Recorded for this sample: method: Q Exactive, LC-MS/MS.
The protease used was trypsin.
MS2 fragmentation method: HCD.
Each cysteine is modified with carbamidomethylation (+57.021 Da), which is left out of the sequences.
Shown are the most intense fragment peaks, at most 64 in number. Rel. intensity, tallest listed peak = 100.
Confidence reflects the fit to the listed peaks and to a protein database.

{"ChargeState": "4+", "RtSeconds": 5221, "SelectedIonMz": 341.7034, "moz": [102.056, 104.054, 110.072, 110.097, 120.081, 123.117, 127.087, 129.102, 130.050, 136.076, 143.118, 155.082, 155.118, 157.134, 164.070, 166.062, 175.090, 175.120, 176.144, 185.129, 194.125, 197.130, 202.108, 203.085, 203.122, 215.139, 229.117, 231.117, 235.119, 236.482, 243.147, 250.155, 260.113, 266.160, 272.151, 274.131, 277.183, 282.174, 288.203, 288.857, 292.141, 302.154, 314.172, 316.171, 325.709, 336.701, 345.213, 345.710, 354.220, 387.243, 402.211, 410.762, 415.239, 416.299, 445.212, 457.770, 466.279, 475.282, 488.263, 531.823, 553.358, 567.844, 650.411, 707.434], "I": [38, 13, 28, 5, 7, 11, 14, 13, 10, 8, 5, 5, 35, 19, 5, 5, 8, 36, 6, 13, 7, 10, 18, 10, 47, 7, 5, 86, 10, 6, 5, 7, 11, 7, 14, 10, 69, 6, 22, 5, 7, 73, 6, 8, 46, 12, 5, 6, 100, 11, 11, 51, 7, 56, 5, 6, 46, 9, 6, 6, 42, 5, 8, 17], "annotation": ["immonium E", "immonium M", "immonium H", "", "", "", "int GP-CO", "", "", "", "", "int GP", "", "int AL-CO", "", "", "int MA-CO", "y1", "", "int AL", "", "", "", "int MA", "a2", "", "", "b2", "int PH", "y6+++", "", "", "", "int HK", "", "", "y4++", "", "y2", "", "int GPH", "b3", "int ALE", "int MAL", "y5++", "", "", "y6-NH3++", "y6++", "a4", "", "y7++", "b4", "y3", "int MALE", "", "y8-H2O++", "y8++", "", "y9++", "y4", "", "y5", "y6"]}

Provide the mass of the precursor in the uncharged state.
1362.784 Da [(m/z − 1.00728) × 4].

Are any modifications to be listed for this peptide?
No, none.

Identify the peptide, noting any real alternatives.
1. VMALELGPHKIR (confidence 0.99)

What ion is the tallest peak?
For m/z 354.220, the assignment is y6++: the last 6 residues (GPHKIR), charge 2+.

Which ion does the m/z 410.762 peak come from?
The ion y7++ gives the peak at m/z 410.762; it corresponds to the last 7 residues (LGPHKIR), charge 2+.

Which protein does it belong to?
L-xylulose reductase (DCXR, Q7Z4W1), residues 162 to 173.